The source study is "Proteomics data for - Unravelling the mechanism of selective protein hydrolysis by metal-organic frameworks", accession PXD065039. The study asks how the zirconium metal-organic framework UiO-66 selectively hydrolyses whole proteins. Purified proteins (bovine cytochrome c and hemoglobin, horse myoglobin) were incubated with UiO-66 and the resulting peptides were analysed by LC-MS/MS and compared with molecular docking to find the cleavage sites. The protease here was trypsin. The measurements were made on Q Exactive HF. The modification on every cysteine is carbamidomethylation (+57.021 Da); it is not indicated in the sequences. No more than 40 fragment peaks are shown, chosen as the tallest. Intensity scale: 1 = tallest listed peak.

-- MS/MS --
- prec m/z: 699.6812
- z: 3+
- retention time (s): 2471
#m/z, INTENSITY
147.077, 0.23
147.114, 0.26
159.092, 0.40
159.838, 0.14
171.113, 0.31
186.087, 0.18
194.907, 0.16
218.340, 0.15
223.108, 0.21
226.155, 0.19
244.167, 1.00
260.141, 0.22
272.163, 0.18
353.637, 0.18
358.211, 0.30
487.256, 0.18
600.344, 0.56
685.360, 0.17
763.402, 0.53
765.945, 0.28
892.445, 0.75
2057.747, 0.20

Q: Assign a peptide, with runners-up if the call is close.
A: GITWKEETLM(ox)EYLENPK
Certainty: fairly high, 90%
Other possibilities: GITW(ox)KEETLMEYLENPK, very low, 5%

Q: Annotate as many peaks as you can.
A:
147.114 → y1
159.092 → imm(W)
171.113 → b2
226.155 → y2-18
244.167 → y2
272.163 → b3
358.211 → y3
487.256 → y4
600.344 → y5
763.402 → y6
892.445 → y7

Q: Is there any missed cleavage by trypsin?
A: Yes; the enzyme missed 1, after K5.